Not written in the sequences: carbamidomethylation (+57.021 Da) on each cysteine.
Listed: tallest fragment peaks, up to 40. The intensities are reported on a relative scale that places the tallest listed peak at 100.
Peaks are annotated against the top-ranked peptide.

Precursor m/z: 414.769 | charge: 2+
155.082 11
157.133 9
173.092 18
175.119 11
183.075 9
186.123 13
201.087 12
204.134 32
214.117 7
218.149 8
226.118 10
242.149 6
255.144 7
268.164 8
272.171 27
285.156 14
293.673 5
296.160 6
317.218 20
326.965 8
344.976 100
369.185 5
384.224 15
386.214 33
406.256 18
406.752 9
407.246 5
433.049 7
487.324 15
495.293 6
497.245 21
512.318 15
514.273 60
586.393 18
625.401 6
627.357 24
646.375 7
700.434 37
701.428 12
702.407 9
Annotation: 204.134 y2, 317.218 y3, 487.324 y5, 586.393 y6, 700.434 y7, 512.318 b5, 625.401 b6, 186.123 y2-H2O, 226.118 b2-NH3, 495.293 b5-NH3, 406.256 precursor-NH3++, 285.156 NVA internal, 384.224 NVAV internal
Candidate: KNVAVIGK 99%
Modifications: none
Calculated mass: 827.5229 Da
Intensity explained: 33%
Protein match: Isocitrate dehydrogenase [NADP] (icd, O67480)
Protein positions: 232-239
Protein's organism: Aquifex aeolicus
Precursor neutral mass: 827.523 Da

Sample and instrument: Taxonomy: Aquifex aeolicus. The sample: strain: VF5; material: cells; medium: SME mineral medium with thiosulfate under H2/CO2; time: late exponential phase; extract: total protein extract (5% SDS), S-Trap digestion. The enzyme used for digestion was trypsin. Fragmentation was carried out by HCD, with Q Exactive as the instrument.